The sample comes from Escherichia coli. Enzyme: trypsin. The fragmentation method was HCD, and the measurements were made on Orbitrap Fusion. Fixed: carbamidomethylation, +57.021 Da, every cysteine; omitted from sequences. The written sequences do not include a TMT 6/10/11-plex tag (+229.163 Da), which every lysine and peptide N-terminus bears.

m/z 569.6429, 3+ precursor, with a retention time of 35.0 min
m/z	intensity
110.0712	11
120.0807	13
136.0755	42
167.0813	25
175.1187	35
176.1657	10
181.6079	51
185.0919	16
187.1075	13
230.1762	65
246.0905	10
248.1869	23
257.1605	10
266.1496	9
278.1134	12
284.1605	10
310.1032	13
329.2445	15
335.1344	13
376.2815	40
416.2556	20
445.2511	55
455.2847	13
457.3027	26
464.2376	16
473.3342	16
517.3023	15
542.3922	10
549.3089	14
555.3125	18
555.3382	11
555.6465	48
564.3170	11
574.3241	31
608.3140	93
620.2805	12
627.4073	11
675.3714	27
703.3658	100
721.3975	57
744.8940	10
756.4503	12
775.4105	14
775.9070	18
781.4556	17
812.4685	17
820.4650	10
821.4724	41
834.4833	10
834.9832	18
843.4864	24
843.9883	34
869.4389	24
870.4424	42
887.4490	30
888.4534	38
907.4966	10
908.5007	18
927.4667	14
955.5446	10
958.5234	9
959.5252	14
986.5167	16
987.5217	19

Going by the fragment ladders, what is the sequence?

At charge 3+, a precursor m/z of 569.6429 gives a neutral mass of 1705.907 Da.

y ions read from the C-terminal end; the starting point is water plus a proton (19.018):
y1 175.1187: +156.1009 = R
y(n) 445.2511: +270.1324 = perhaps N + R (order unknown)
y(n) 608.3140: +163.0629 = Y
y(n) 721.3975: +113.0835 = L/I
y(n) 820.4650: +99.0675 = V
y(n) 907.4966: +87.0316 = S
From the final y ion to the whole peptide (MH+): 799.42 = residues left unassigned

b ladder as read from the N-terminus, with a proton (1.007) as the base:
b1 416.2556: +415.2483 = W with the terminal +229.16
b2 517.3023: +101.0467 = T
b3 574.3241: +57.0218 = G
b4 703.3658: +129.0417 = E
b6 887.4490: +184.0832 = perhaps P + S (order unknown)
b7 986.5167: +99.0677 = V

Given the precursor mass, the b ion at 703.3658 and the y ion at 907.4966 break bonds that are 97.06 apart: P

Combined: WTGEPSVLY{270.1324}R. These steps give only the mass of each gap. Read L as L or I.

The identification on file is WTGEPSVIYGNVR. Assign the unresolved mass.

GNV accounts for the 270.1324 gap (calc. 270.133).
Calculated mass 1705.899 Da; observed 1705.907 Da.

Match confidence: 0.99
Ion assignments:
mz,ion
136.08,imm(Y)
175.12,y1
257.16,y2-NH3
266.15,PSV-H2O internal
284.16,PSV internal
335.13,YGN internal
416.26,b1
445.25,y4
517.30,b2
574.32,b3
608.31,y5
675.37,a4
703.37,b4
721.40,y6
820.47,y7
869.44,b6-H2O
887.45,b6
907.50,y8
958.52,a7
986.52,b7
987.52,y9-NH3